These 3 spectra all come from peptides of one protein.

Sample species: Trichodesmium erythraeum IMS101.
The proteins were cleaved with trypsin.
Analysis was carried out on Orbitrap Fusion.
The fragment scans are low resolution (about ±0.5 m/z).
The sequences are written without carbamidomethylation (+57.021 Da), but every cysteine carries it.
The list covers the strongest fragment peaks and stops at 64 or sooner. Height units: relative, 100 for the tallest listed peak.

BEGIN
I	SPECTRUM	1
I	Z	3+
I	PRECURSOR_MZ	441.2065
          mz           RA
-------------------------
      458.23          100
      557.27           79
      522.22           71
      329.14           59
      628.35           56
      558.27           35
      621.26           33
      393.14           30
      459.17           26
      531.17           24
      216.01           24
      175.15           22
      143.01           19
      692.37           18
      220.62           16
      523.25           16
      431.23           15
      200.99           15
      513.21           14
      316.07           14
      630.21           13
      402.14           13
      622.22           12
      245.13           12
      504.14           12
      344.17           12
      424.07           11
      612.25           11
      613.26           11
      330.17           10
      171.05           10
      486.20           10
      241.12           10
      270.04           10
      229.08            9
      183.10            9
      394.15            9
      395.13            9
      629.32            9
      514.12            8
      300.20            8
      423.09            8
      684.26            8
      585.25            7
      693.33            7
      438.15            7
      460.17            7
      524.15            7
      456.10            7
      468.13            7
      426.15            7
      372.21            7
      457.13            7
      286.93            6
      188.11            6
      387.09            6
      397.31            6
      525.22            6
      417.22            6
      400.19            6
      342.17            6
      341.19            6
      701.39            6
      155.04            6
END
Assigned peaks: y1 = 175.15, y3 = 393.14, y4 = 522.22, y5 = 621.26, y6 = 692.37, b2 = 216.01, b4 = 402.14, b5 = 531.17, b6 = 630.21, b6++ = 316.07, b7 = 701.39, b3-NH3 = 270.04, b5-H2O = 513.21, b6-H2O = 612.25, b7-NH3 = 684.26, b7-H2O++ = 342.17, a2 = 188.11, y3 iso1 = 394.15, y4 iso1 = 523.25, y5 iso1 = 622.22, y6 iso1 = 693.33
Proposed sequence: NTADEVAVEAM[+15.9949]R (secure, 99%)

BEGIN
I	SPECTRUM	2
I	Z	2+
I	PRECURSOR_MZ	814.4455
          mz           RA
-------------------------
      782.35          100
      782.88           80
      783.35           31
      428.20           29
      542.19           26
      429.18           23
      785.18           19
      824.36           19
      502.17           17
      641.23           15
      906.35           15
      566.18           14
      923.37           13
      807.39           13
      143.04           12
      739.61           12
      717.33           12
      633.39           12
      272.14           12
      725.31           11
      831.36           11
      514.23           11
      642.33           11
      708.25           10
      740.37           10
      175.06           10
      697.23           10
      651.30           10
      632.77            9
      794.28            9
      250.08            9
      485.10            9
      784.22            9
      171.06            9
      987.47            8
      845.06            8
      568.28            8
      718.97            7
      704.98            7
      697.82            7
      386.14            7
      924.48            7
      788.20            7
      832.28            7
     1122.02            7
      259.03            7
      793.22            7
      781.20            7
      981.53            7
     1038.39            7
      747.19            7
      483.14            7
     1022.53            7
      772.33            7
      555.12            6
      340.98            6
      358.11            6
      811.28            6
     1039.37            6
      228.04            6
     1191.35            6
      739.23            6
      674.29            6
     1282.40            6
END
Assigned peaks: y1 = 175.06, y3 = 428.20, y8 = 987.47, b2 = 171.06, b4 = 429.18, b5 = 542.19, b6 = 641.23, b7 = 740.37, y6-NH3 = 772.33, a2 = 143.04, a5 = 514.23, y2 or a3 = 272.14
Proposed sequence: AVEELVVVVM[+15.9949]DRPR (secure, 99%)

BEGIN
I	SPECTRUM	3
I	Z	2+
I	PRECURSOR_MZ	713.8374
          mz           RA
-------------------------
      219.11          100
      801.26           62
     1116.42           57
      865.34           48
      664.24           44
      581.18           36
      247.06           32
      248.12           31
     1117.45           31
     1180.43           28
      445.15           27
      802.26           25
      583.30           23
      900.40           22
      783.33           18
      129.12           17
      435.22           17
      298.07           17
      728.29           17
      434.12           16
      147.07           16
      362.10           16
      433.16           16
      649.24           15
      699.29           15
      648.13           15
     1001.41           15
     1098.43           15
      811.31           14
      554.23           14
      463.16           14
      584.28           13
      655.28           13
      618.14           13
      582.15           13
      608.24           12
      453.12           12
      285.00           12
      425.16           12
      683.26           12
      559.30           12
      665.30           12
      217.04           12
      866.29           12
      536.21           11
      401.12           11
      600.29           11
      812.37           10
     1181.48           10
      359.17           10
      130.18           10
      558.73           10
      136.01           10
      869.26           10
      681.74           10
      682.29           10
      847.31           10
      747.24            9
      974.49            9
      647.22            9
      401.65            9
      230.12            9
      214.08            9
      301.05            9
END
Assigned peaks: y1 = 147.07, y2 = 248.12, y4 = 434.12, y5 = 581.18, y6 = 728.29, y7 = 865.34, y7++ = 433.16, y10 = 1180.43, b2 = 247.06, b3 = 362.10, b4 = 463.16, b6 = 699.29, y1-H2O = 129.12, y2-H2O = 230.12, y3-H2O = 359.17, y7-H2O = 847.31, b4-H2O = 445.15, a2 = 219.11, a4 = 435.22, y5 iso1 = 582.15, y7 iso1 = 866.29, y10 iso1 = 1181.48
Proposed sequence: FVDTVHM[+15.9949]FGETK (secure, 98%)

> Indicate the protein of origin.
D-fructose 1,6-bisphosphatase class 2/sedoheptulose 1,7-bisphosphatase (Tery_0948, Q117I5).

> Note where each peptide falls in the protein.
NTADEVAVEAMR (30-41), AVEELVVVVMDRPR (165-178), FVDTVHMFGETK (329-340).

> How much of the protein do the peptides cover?
Sequence coverage: 38/345 residues, 11%.